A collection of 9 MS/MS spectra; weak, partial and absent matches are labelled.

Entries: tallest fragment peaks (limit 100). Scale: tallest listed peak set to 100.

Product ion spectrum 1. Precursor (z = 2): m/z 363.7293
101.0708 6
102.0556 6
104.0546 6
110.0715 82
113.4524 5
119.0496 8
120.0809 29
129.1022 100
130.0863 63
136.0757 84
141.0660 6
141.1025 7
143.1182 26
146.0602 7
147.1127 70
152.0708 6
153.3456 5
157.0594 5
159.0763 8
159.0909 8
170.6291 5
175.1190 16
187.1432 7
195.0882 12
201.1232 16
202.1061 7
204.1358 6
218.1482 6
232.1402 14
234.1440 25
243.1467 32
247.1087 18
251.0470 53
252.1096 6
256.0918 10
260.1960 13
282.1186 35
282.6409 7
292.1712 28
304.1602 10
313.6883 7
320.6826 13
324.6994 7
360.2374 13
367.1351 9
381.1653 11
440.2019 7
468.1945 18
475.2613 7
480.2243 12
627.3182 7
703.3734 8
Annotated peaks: no assignments
Candidate: unidentified

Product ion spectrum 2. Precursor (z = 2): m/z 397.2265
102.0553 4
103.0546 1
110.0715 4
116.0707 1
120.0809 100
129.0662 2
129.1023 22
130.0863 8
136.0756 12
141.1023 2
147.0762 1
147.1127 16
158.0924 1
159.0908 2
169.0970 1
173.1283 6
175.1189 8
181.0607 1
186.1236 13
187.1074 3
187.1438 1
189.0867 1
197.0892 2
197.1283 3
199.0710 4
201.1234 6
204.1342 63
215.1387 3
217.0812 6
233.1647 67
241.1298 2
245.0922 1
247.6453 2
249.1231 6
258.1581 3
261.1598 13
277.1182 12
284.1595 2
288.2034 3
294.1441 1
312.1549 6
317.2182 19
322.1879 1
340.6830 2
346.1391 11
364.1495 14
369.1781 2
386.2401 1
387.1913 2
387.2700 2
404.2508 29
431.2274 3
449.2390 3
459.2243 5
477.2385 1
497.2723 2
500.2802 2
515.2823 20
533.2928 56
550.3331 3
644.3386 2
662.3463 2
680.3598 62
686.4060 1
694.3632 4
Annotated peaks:
Imm-E	102.0553
Imm-F	120.0809
y1-H2O	129.1023
y1-NH3	130.0863
y1	147.1127
internal SI-CO	173.1283
y2-H2O	186.1236
y2-NH3	187.1074
internal ES-CO	189.0867
internal ES-H2O	199.0710
internal SI	201.1234
y2	204.1342
internal ES	217.0812
a2	233.1647
internal FE-CO	249.1231
b2	261.1598
internal FE	277.1182
y3	317.2182
y6 2+	340.6830
internal FES-H2O	346.1391
internal FES	364.1495
y4-H2O	386.2401
y4	404.2508
a4	449.2390
b4-H2O	459.2243
b4	477.2385
y5-H2O	515.2823
y5	533.2928
y6-H2O	662.3463
y6	680.3598
Candidate: LFESIGK - probable, 95%
Formula: C37H60N8O11
Intensity explained: 87%

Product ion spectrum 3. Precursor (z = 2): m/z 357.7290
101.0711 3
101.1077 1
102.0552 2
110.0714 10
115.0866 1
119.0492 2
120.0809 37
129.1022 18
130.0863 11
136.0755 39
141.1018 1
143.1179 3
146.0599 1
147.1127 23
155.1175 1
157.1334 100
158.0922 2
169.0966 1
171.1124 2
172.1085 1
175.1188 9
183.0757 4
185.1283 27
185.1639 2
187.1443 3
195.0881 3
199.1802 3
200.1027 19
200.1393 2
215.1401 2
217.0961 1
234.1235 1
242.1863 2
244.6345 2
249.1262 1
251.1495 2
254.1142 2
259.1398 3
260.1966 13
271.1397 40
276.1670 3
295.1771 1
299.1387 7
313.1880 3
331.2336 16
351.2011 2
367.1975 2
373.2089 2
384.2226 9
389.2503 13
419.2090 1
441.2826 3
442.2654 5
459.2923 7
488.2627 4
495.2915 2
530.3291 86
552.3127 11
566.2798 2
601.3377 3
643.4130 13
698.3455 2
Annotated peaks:
Imm-Q	101.0711
Imm-K	101.1077
y1-H2O	129.1022
y1-NH3	130.0863
y1	147.1127
a2	157.1334
internal AQ-CO	172.1085
b2	185.1283
internal AQ	200.1027
y2-H2O	242.1863
y2	260.1966
internal AQA	271.1397
internal LAQ	313.1880
y3	331.2336
b4-NH3	367.1975
b4	384.2226
y4-H2O	441.2826
y4-NH3	442.2654
y4	459.2923
y5	530.3291
y6	643.4130
Candidate: ALAQAIK - favoured, 70%; ALAQALK - outside chance, 25%
Leucine and isoleucine cannot be told apart here.

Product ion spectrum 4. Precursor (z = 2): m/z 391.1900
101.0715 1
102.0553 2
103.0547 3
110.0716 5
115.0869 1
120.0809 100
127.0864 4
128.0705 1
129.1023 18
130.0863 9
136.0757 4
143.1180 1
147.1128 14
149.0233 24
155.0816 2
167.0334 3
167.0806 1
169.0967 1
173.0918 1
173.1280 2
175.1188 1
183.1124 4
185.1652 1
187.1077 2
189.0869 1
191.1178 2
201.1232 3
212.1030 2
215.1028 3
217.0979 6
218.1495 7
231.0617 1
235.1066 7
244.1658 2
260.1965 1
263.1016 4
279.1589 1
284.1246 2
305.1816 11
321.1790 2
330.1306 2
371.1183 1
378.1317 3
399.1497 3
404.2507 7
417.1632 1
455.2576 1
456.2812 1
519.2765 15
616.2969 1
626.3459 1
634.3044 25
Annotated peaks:
Imm-F	120.0809
y1-H2O	129.1023
y1-NH3	130.0863
y1	147.1128
internal VS-H2O	169.0967
internal VS	187.1077
y2-NH3	201.1232
internal DV	215.1028
y2	218.1495
internal DD	231.0617
a2	235.1066
b2	263.1016
y3	305.1816
internal DDV	330.1306
b3	378.1317
y4	404.2507
internal DDVS	417.1632
y5	519.2765
y6-H2O	616.2969
y6	634.3044
Candidate: FDDVSAK - probable, 95%
Formula: C34H52N8O13
Intensity explained: 72%

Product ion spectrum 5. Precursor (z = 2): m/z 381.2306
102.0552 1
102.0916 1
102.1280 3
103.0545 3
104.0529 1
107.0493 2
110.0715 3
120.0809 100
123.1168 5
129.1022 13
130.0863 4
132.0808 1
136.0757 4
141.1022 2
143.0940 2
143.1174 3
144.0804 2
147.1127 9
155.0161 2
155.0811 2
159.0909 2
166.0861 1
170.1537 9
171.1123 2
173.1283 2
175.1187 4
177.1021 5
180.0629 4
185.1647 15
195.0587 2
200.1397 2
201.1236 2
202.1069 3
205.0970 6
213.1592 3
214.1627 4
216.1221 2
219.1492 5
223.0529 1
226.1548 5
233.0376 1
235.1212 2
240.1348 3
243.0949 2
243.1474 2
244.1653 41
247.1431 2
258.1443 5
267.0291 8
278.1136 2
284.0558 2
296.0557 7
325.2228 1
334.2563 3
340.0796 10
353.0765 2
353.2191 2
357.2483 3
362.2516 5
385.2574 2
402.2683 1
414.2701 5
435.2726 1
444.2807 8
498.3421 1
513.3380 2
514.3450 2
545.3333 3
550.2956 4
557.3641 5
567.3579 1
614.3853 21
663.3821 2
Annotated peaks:
Imm-F	120.0809
y1-H2O	129.1022
y1-NH3	130.0863
internal GI-CO	143.1174
y1	147.1127
internal GI	171.1123
internal IS-CO	173.1283
a2	177.1021
internal IS	201.1236
b2	205.0970
y2-H2O	226.1548
internal GIS-H2O	240.1348
y2	244.1653
internal GIS	258.1443
y3	357.2483
y4	444.2807
y5	557.3641
y6	614.3853
Candidate: FGISLPK - uncertain, 50%; FGLSIPK - uncertain, 50%
Leucine and isoleucine cannot be told apart here.

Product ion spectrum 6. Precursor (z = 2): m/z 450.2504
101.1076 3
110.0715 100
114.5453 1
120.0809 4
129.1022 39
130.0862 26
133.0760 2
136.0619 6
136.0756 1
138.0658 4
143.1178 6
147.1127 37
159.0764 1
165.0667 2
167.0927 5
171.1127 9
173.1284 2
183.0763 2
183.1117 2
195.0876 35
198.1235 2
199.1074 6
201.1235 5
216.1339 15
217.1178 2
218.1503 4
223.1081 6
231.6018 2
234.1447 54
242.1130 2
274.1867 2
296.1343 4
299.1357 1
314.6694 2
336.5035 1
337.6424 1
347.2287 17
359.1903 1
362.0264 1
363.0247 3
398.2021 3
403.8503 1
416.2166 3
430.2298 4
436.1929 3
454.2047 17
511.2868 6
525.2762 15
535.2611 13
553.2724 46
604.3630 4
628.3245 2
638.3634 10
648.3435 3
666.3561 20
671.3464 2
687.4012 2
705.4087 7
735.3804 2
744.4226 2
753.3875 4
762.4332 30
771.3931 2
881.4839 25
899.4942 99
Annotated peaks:
Imm-K	101.1076
Imm-H	110.0715
y1-H2O	129.1022
y1-NH3	130.0862
y1	147.1127
internal GT	159.0764
a2	167.0927
internal LS-CO	173.1284
internal LS-H2O	183.1117
b2	195.0876
internal LS	201.1235
y2-H2O	216.1339
y2-NH3	217.1178
y2	234.1447
b3	296.1343
y3	347.2287
internal TTGV	359.1903
b5-H2O	436.1929
b5	454.2047
a6	525.2762
b6-H2O	535.2611
b6	553.2724
y6	604.3630
a7	638.3634
b7-H2O	648.3435
b7	666.3561
y7-H2O	687.4012
y7	705.4087
b8-H2O	735.3804
y8-H2O	744.4226
b8	753.3875
y8	762.4332
parent	899.4942
Candidate: HGTTGVLSK - secure, 98%
Formula: C38H66N12O13
Intensity explained: 84%

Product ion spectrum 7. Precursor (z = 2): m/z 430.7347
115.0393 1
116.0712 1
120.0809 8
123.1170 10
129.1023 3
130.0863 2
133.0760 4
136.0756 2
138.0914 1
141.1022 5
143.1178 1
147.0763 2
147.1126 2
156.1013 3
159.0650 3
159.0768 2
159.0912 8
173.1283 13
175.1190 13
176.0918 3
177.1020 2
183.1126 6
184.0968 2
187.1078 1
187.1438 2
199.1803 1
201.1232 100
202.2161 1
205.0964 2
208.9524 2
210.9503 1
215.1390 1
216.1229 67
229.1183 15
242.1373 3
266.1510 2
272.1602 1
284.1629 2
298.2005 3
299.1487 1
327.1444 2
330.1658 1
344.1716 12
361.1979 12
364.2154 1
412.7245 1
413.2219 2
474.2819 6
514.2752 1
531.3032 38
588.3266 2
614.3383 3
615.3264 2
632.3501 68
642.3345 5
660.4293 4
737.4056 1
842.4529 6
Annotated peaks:
internal TG	159.0768
Imm-W	159.0912
y1	175.1190
internal LT-CO	187.1438
a2	201.1232
internal LT	215.1390
b2	229.1183
internal LTG	272.1602
b3	330.1658
y2-NH3	344.1716
y2	361.1979
y6-H2O 2+	364.2154
y3	474.2819
y4-NH3	514.2752
y4	531.3032
y5-H2O	614.3383
y5-NH3	615.3264
y5	632.3501
Candidate: DLTGIWR - favoured, 80%

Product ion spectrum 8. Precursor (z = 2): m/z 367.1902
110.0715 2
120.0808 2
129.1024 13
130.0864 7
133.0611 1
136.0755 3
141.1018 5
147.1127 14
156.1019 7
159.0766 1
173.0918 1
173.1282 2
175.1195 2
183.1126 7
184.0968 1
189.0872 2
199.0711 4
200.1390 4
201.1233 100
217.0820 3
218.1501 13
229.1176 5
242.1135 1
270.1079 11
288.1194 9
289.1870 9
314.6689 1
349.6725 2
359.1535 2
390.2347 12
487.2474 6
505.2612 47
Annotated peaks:
y1-H2O	129.1024
y1-NH3	130.0864
y1	147.1127
internal TA	173.0918
internal DT-CO	189.0872
internal DT-H2O	199.0711
y2-H2O	200.1390
a2	201.1233
internal DT	217.0820
y2	218.1501
b2	229.1176
internal DTA-H2O	270.1079
internal DTA	288.1194
y3	289.1870
internal DTAA	359.1535
y4	390.2347
y5-H2O	487.2474
y5	505.2612
Candidate: DIDTAAK - probable, 90%
Formula: C30H52N8O13
Intensity explained: 87%

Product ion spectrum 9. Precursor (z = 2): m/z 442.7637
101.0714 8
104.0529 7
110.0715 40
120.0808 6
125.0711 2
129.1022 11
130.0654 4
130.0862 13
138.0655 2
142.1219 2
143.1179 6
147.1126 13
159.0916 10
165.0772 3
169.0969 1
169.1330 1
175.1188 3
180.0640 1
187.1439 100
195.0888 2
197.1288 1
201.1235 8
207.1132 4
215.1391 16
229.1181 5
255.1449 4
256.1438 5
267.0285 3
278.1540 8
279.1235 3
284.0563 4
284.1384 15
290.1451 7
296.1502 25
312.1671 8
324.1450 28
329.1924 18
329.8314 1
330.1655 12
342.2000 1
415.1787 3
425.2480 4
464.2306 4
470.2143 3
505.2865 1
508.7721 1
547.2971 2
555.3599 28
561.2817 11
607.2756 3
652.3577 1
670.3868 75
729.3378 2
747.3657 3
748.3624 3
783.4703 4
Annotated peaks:
y1	175.1188
a2	187.1439
b2-H2O	197.1288
internal LD-CO	201.1235
b2	215.1391
internal LD	229.1181
y2-NH3	255.1449
y3-NH3	312.1671
y3	329.1924
b3	330.1655
internal LDL	342.2000
y5	555.3599
y6	670.3868
y7	783.4703
Candidate: TLDLLGPR - favoured, 75%

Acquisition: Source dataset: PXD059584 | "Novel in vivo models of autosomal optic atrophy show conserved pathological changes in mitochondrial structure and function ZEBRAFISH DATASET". The material is from Danio rerio. The study tests how loss of Opa1, the gene behind autosomal optic atrophy, affects mitochondrial proteins in vivo, using zebrafish opa1 crispant larvae. Heads of opa1 crispant and buffer-injected control larvae at about 123 hours post fertilisation were compared by label-free proteomics. Experimental condition: material: larval heads. The protein sample was treated with trypsin for digestion. The instrument in this experiment was Q Exactive. These are deconvoluted peaks, so an ion of higher charge, the precursor included, can appear at its 1+ m/z.